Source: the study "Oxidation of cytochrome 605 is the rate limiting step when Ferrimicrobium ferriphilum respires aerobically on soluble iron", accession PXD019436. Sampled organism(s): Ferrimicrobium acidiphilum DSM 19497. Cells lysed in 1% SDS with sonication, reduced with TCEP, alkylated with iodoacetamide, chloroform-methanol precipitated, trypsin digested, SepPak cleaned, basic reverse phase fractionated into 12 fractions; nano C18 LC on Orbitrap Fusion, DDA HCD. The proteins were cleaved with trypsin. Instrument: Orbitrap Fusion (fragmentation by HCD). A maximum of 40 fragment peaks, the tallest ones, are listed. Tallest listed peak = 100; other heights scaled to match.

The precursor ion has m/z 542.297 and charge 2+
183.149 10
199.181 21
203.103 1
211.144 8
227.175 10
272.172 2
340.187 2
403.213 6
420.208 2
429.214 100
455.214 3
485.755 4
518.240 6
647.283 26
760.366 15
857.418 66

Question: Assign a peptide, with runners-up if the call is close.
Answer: ILPLEDMPR
Assignment confidence: 99%

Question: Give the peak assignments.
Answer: 429.214 (y7++), 857.418 (y7+), 647.283 (y5+), 199.181 (a2+), 760.366 (y6+), 227.175 (b2+), 183.149 (internal LP-CO), 211.144 (internal LP), 403.213 (y3+), 518.240 (y4+), 485.755 (y8++), 455.214 (internal PLED), 340.187 (internal PLE), 272.172 (y2+), 420.208 (y7-H2O++)

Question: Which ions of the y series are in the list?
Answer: y2, y3, y4, y5, y6, y7 and y8.

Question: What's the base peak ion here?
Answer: The ion at m/z 429.214 is y7++, corresponding to the last 7 residues (PLEDMPR), charge 2+.